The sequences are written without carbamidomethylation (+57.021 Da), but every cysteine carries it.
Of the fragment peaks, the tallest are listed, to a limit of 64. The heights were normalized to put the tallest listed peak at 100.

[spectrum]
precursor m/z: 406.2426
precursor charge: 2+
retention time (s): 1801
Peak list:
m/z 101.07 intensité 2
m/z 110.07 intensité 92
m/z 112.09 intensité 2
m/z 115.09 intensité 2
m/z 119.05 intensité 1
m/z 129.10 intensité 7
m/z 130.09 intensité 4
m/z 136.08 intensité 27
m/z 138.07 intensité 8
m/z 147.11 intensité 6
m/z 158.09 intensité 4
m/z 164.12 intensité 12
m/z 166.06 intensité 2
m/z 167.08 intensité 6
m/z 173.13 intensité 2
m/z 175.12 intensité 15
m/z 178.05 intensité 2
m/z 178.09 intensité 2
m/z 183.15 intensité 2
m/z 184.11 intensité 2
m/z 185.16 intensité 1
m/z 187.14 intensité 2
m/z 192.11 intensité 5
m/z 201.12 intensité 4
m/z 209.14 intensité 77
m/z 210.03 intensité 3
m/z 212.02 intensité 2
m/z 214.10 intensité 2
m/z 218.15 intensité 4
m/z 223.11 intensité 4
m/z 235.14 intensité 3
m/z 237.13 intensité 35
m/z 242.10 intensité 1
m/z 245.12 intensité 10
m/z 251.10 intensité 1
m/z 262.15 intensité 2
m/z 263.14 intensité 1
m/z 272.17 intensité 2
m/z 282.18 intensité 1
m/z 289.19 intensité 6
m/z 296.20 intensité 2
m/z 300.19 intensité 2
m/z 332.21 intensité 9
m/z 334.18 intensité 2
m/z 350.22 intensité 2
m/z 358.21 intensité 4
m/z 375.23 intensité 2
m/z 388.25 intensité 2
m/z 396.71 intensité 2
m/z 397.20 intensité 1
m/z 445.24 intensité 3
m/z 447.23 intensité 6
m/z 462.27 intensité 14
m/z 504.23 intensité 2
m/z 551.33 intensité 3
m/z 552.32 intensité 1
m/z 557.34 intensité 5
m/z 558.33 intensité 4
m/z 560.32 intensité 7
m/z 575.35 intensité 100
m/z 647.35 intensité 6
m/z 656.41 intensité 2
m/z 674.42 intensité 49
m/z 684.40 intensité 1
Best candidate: HVLSISR
Match confidence: 0.99
Precursor mass error: -0.7 ppm | Bonds covered: 6 of 6 | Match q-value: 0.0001 | Observed mass: 810.471 Da
Fragment assignments:
y5: 575.35
H immonium: 110.07
a2: 209.14
y6: 674.42
b2: 237.13
y1: 175.12
y4: 462.27
y2-NH3: 245.12
b3-H2O: 332.21
y5-H2O: 557.34
y1-NH3: 158.09
internal LS: 201.12
y3-NH3: 358.21
y5-NH3: 558.33
y4-NH3: 445.24
internal LS-CO: 173.13
internal VLS: 300.19
y6-H2O: 656.41
b3: 350.22
R-NH3 immonium: 112.09
y2: 262.15
y3: 375.23
internal VLS-H2O: 282.18

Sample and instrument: Enzyme used for proteolysis: trypsin. Spectra were recorded on Q Exactive using HCD fragmentation.